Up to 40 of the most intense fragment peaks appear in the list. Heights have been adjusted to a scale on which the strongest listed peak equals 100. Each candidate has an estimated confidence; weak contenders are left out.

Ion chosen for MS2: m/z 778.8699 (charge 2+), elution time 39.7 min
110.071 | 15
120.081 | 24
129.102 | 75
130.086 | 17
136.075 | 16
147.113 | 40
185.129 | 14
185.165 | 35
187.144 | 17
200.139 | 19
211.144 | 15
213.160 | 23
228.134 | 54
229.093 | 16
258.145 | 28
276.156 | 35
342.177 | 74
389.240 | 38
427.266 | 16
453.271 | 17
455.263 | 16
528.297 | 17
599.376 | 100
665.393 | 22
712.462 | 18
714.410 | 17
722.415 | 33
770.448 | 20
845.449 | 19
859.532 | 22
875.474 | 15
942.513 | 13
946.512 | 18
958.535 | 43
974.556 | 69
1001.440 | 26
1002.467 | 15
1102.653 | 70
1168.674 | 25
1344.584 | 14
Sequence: VLEDVCASVAEYMK
Match probability: 60%
Measured neutral mass: 1555.725 Da
Annotated peaks: {"y1-H2O": 129.102, "y1-NH3": 130.086, "immonium Y": 136.075, "y1": 147.113, "a2": 185.165, "b2": 213.160, "y9": 1001.440, "y12": 1344.584}
Further peaks fit a co-eluting peptide: INNLKDFLPLLEK, 2+, precursor 778.96. Ions: b2 228.134, y2 276.156, b3 342.177, y3 389.240, b4 455.263, y5 599.376, y6 712.462, b7 845.449, y7 859.532, b8 958.535, y8 974.556, y9 1102.653, b10 1168.674

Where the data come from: The specimen is from Akkermansia muciniphila ATCC BAA-835. Cell pellets lysed by sonication in Tris buffer, proteins reduced, alkylated and trypsin digested; peptides analysed by nanoLC-MS/MS on an nLC1000 with an Orbitrap Exploris 480. Experimental condition: strain: MucT (ATCC BAA-835); material: cells; medium: basal medium; treatment: vehicle control; time: 21 h. Proteolytic enzyme: trypsin. How were the spectra acquired? On Orbitrap Exploris 480, using HCD.